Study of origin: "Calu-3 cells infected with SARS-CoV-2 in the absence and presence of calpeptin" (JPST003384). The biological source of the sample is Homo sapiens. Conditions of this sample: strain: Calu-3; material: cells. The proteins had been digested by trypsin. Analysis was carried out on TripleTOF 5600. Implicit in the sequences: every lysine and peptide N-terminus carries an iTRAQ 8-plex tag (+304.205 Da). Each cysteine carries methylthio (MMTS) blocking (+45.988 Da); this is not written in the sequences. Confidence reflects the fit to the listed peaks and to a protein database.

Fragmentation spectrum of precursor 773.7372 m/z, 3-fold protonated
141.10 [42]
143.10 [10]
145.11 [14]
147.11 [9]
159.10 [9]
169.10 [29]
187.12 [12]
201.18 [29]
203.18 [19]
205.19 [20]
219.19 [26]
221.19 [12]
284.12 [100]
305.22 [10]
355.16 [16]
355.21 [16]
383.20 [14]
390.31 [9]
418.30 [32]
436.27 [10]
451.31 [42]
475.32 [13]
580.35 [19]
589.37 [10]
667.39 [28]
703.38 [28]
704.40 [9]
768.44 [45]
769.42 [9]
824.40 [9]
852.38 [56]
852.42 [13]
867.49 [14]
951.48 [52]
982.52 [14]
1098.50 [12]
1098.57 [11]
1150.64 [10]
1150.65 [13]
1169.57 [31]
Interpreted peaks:
| m/z | ion |
|---|---|
| 451.31 | y1 |
| 580.35 | y2 |
| 667.39 | y3 |
| 768.44 | y4 |
| 867.49 | y5 |
| 982.52 | y6 |
| 1150.64 | y8 |
| 418.30 | b1 |
| 475.32 | b2 |
| 589.37 | b3 |
| 852.42 | b5 |
| 951.48 | b6 |
| 1169.57 | b8 |
| 824.40 | a5 |
| 284.12 | int(PAD) |
Call: LGNNCVFAPADVTSEK
Certainty: 0.99
Formula: C86[13C]14H163N25[15N]2O31S2
Monoisotopic mass: 2318.1860 Da
Precursor mass error: +1.6 ppm
Explained intensity: 49%
Cleavages seen: 12 of 15
Source protein: 3-hydroxyacyl-CoA dehydrogenase type-2 (HSD17B10, Q99714)